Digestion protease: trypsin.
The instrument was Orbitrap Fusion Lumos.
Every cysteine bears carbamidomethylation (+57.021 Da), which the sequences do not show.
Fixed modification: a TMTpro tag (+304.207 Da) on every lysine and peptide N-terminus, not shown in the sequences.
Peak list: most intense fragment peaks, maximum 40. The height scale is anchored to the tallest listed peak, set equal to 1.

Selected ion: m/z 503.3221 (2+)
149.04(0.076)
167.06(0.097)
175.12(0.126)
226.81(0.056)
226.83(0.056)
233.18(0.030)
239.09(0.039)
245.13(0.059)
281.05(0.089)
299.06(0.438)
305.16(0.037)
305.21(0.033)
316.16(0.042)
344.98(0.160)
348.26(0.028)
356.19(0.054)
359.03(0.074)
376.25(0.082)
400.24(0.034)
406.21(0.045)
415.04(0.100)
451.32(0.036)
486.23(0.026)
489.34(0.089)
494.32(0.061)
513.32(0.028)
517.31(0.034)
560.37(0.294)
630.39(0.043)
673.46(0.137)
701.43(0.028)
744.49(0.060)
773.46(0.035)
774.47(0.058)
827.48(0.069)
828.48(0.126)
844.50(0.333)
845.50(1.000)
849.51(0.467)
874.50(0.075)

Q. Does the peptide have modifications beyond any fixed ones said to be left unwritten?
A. The answer is no.

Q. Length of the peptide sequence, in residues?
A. A total of 7 residues.

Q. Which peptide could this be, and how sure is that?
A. ALAIASR (0.99)

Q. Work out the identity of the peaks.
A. y1 (175.12); y2-NH3 (245.13); cleaved tag (305.21); y3-NH3 (316.16); a1 (348.26); b1 (376.25); b2 (489.34); precursor-H2O(2+) (494.32); y5 (517.31); b3 (560.37); y6 (630.39); b4 (673.46); b5 (744.49)

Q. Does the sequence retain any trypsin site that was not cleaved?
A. No site was missed.

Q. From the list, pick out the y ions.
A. y1, y5 and y6.